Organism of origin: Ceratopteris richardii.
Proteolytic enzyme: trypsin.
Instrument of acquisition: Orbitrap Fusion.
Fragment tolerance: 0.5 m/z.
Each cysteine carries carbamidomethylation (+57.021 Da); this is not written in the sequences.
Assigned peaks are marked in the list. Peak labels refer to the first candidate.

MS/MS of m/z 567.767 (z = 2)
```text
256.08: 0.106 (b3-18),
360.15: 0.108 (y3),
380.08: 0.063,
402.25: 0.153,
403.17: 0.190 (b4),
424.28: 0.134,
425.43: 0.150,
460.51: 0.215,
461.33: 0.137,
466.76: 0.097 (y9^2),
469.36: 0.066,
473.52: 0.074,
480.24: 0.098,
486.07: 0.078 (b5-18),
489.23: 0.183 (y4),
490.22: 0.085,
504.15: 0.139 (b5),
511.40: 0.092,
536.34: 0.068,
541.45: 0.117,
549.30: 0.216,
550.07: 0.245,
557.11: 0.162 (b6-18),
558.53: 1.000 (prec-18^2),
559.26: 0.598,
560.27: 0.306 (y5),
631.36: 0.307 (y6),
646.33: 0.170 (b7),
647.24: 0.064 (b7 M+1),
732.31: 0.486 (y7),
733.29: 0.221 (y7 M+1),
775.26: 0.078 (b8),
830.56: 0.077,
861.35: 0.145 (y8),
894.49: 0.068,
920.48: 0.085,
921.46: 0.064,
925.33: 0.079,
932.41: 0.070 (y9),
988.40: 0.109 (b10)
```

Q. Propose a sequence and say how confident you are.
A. DSAETAAENVK
Match confidence: 99%

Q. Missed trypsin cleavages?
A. None.